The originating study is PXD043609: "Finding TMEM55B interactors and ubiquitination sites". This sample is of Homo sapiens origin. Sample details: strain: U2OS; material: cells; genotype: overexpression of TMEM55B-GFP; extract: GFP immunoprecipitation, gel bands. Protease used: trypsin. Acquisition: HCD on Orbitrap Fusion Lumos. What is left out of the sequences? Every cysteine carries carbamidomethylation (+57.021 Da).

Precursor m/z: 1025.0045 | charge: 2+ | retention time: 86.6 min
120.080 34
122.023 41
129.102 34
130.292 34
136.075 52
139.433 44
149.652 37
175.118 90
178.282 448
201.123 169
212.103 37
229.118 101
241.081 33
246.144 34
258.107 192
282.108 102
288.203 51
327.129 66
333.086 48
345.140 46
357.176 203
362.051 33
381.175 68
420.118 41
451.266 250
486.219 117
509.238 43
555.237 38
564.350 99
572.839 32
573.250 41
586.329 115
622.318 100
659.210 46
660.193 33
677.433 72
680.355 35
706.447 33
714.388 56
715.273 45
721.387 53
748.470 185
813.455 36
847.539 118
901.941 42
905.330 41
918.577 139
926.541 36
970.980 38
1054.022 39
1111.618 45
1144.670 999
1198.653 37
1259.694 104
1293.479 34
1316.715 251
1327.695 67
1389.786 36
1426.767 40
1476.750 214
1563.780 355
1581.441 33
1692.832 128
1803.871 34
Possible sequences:
1) DIQESCGDPEAVALIYLR | 99%
Mods: only the fixed ones
Elemental formula: C88H141N23O31S
Intensity explained: 69%
Bond coverage: 15 of 17
Source protein: Pleckstrin homology domain-containing family H member 3 (PLEKHH3, Q7Z736)
Location: 214-231
Organism: Homo sapiens
Labelled peaks: y_10 1144.670; y_14 1563.780; y_12 1316.715; y_3 451.266; y_13 1476.750; b_3 357.176; int(QE) 258.107; y_6 748.470; a_2 201.123; y_8 918.577; y_15 1692.832; y_7 847.539; b_4 486.219; y_11 1259.694; b_2 229.118; y_4 564.350; y_1 175.118; y_5 677.433; int(QES-H2O) 327.129; imm Y 136.075; y_2 288.203; int(CGD) 333.086; int(QES) 345.140; b_6-H2O 715.273; y_16-H2O^2 901.941; b_8 905.330; b_5 573.250; int(SCGD) 420.118; b_5-H2O 555.237; y_16-NH3 1803.871; y_10^2 572.839